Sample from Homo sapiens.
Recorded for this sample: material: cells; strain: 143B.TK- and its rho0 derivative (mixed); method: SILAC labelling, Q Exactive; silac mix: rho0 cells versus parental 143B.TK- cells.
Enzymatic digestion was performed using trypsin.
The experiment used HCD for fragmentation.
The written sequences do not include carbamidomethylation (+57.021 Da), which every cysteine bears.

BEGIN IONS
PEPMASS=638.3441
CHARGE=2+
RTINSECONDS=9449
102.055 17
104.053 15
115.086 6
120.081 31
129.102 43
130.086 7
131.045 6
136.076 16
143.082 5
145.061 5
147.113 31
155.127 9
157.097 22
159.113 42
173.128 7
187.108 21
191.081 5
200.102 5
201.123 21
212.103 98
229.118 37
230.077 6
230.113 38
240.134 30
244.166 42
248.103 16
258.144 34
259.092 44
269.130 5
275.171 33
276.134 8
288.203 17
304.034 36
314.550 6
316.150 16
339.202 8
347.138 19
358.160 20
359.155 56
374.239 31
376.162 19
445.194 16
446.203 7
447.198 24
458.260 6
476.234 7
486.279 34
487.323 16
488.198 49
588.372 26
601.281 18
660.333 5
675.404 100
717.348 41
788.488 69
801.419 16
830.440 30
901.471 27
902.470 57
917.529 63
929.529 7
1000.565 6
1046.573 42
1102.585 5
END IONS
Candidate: [+43.0058]-SVEEISTLVQK [confident, 99%]
Molecular formula: C54H94N14O21
Precursor error: +1.4 ppm
Bond coverage: 10 of 10
Protein: Large ribosomal subunit protein mL43 (MRPL43, Q8N983)
Neutral mass: 1274.674 Da
Order not fixed by the main ion series: none
Annotated peaks: [(102.055, "Imm-E"), (129.102, "y(1)-H2O"), (130.086, "y(1)-NH3"), (131.045, "b(1)"), (147.113, "y(1)"), (173.128, "int. IS-CO"), (201.123, "int. IS"), (212.103, "b(2)-H2O"), (229.118, "int. VE"), (230.113, "b(2)"), (258.144, "y(2)-NH3"), (259.092, "int. EE"), (275.171, "y(2)"), (358.160, "int. VEE"), (359.155, "b(3)"), (374.239, "y(3)"), (487.323, "y(4)"), (488.198, "b(4)"), (588.372, "y(5)"), (601.281, "b(5)"), (675.404, "y(6)"), (788.488, "y(7)"), (917.529, "y(8)"), (1046.573, "y(9)")]